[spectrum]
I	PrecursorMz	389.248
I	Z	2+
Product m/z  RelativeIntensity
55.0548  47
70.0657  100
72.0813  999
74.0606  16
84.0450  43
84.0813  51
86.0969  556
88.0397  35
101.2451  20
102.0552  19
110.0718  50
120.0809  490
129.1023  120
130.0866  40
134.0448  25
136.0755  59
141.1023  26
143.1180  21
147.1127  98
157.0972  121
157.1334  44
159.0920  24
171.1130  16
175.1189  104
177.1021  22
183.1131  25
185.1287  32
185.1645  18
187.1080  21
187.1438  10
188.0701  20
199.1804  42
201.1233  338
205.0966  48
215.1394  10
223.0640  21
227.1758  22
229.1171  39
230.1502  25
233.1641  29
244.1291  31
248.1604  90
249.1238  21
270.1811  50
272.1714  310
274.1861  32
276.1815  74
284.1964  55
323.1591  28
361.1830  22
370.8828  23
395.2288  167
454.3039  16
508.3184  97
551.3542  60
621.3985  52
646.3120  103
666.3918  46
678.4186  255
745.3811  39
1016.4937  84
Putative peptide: VGLIFTK
Estimated confidence: confident
Competing matches: nothing close
Chemical formula: C38H64N8O9
Theoretical neutral mass: 776.4796 Da
Explained intensity: 62%
Bonds covered: 6 of 6
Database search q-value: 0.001
Specificity: one end was not made by the enzyme
Residues the ladder does not order: none
Peak labels: 72.0813 = imm(V); 74.0606 = imm(T); 84.0813 = imm(K-NH3); 86.0969 = imm(L/I); 120.0809 = imm(F); 129.1023 = a2+; 130.0866 = y1-NH3+; 143.1180 = int(GL-CO); 147.1127 = y1+; 157.0972 = b2+; 171.1130 = int(GL); 199.1804 = int(LI-CO); 227.1758 = int(LI); 230.1502 = y2-H2O+; 248.1604 = y2+; 249.1238 = int(FT); 270.1811 = b3+; 284.1964 = int(GLI); 395.2288 = y3+; 508.3184 = y4+; 621.3985 = y5+; 678.4186 = y6+

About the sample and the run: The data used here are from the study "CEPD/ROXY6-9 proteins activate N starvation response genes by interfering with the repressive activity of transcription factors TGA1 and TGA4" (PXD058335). The sample is from Arabidopsis thaliana. Conditions of this sample: strain: Col-0; material: root; treatment: biotin 150 µM, 1 h; extract: streptavidin pull-down of biotinylated proteins. Proteins were subjected to digestion with trypsin. Instrument: Q Exactive HF. Charge deconvolution was applied to those fragments whose charge was readable.